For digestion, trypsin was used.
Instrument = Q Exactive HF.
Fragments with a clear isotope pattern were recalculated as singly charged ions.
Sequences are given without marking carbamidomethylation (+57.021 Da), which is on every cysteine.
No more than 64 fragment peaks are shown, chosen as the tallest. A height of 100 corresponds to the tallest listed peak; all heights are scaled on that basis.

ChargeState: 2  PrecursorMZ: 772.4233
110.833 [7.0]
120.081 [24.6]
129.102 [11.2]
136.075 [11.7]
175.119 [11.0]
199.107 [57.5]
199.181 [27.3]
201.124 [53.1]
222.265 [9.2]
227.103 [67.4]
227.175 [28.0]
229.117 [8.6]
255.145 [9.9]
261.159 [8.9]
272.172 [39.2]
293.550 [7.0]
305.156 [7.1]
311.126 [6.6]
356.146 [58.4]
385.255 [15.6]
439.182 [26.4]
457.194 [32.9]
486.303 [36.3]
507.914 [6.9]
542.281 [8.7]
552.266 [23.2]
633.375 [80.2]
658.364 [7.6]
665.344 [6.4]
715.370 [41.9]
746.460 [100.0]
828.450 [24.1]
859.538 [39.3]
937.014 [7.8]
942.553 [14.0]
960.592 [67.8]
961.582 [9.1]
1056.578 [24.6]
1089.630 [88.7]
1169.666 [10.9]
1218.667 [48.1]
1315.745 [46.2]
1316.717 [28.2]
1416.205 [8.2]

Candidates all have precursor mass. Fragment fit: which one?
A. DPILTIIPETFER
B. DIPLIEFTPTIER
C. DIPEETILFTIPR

C, DIPEETILFTIPR. Matches (b and y ions) = 2 for A, 6 for B and 13 for C.

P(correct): 0.99
What each peak is: 120.08 immonium F; 175.12 y(1); 199.11 int(PE-CO); 199.18 int(IL-CO); 201.12 a(2); 227.10 int(PE); 227.18 int(IL); 229.12 b(2); 255.15 y(2)-NH3; 261.16 int(LF); 272.17 y(2); 356.15 int(PEE); 385.26 y(3); 457.19 int(PEET); 486.30 y(4); 633.38 y(5); 658.36 y(11)++; 746.46 y(6); 859.54 y(7); 960.59 y(8); 1089.63 y(9); 1218.67 y(10); 1315.75 y(11)